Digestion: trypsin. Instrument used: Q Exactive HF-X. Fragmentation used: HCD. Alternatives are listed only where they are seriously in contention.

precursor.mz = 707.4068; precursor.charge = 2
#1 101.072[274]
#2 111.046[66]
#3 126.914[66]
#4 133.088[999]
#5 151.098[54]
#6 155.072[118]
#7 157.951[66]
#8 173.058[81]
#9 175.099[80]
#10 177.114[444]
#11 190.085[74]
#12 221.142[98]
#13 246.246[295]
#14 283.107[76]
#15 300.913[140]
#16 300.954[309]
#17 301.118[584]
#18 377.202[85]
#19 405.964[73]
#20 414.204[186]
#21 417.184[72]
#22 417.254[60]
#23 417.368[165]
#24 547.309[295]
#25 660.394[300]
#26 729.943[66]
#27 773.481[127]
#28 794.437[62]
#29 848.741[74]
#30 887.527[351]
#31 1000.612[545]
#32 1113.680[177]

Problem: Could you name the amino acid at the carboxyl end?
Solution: The residue is arginine (R).

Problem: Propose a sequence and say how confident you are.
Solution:
1) DGQILNLLGLAMR (very high, 99%)

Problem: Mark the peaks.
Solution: 101.072 [imm(Q)] | 173.058 [b2] | 283.107 [b3-H2O] | 301.118 [b3] | 377.202 [y3] | 414.204 [b4] | 547.309 [y5] | 660.394 [y6] | 773.481 [y7] | 887.527 [y8] | 1000.612 [y9]

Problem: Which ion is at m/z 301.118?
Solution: The peak at m/z 301.118 comes from b3, that is, the first 3 residues (DGQ), charge 1+.

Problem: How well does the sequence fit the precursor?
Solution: By calculation the m/z is 707.3978, which means an error of +12.8 ppm.

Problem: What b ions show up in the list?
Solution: b2, b3 and b4.

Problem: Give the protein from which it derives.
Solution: Ribosomal L7Ae/L30e/S12e/Gadd45 family protein (KII88_00885, A0AB35FX25, Leuconostoc gelidum), residues 5 to 17.